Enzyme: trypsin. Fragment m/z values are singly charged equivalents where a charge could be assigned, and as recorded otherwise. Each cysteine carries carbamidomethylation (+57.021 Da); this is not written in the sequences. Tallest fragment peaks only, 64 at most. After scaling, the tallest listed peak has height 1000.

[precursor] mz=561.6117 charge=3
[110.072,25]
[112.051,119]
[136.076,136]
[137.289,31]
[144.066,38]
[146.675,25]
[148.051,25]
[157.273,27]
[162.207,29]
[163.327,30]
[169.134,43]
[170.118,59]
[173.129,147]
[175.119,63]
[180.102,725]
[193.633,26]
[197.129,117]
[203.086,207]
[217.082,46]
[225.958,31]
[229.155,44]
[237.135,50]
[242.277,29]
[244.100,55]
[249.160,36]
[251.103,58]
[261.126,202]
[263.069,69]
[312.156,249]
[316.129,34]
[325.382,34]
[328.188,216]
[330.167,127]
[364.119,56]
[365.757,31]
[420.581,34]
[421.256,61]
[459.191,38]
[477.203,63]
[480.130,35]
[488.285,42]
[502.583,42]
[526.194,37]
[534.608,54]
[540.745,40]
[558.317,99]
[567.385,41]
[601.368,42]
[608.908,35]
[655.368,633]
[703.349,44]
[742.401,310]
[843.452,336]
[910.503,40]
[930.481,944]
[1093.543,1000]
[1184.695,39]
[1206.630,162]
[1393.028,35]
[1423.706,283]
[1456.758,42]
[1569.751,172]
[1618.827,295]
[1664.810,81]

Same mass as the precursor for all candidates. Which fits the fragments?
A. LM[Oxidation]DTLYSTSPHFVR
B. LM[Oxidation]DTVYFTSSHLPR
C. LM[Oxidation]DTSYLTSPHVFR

A, that is, LM[Oxidation]DTLYSTSPHFVR.

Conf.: 99%
Marked peaks: 110.072 = Imm-H, 136.076 = Imm-Y, 175.119 = y1, 197.129 = b2-64, 217.082 = internal DT, 251.103 = internal YS, 261.126 = b2, 263.069 = internal M[Oxidation]D, 312.156 = b3-64, 328.188 = y5^2+, 330.167 = internal DTL, 364.119 = internal M[Oxidation]DT, 421.256 = y3, 459.191 = b4-18, 477.203 = b4, 558.317 = y4, 655.368 = y5, 703.349 = y12-17^2+, 742.401 = y6, 843.452 = y7, 930.481 = y8, 1093.543 = y9, 1206.630 = y10, 1569.751 = y13